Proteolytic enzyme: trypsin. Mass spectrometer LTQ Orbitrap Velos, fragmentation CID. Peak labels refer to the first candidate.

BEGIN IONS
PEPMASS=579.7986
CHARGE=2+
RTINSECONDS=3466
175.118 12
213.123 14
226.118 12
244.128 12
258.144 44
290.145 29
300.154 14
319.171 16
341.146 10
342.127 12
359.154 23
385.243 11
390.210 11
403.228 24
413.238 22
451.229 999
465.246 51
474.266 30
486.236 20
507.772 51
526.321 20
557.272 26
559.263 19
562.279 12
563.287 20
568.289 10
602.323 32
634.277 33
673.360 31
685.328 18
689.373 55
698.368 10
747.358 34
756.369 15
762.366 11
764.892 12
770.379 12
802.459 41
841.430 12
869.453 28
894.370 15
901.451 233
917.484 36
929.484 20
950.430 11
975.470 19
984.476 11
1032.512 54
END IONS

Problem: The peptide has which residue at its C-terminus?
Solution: Arginine, i.e. R.

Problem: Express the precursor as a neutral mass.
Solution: Applying (m/z − 1.00728) × 2 yields 1157.583 Da.

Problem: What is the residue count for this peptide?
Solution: 11 amino acid residues.

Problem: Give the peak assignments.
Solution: 175.118 [y1 +R], 290.145 [y2 +D], 403.228 [y3 +I], 474.266 [y4 +A], 602.323 [y5 +Q], 673.360 [y6 +A], 901.451 [y8 +PM], 451.229 [y8²⁺], 507.772 [y9²⁺ +L], 258.144 [b3 +SGL], 486.236 [b5 +PM], 557.272 [b6 +A], 685.328 [b7 +Q], 756.369 [b8 +A], 869.453 [b9 +I], 984.476 [b10 +D], 300.154 [int AID]

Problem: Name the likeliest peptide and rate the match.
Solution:
1. SGLPMAQAIDR [99%]

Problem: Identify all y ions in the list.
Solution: y1, y2, y3, y4, y5, y6, y8 and y9.

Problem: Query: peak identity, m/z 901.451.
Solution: Assignment for m/z 901.451: y8, i.e. the last 8 residues (PMAQAIDR), charge 1+.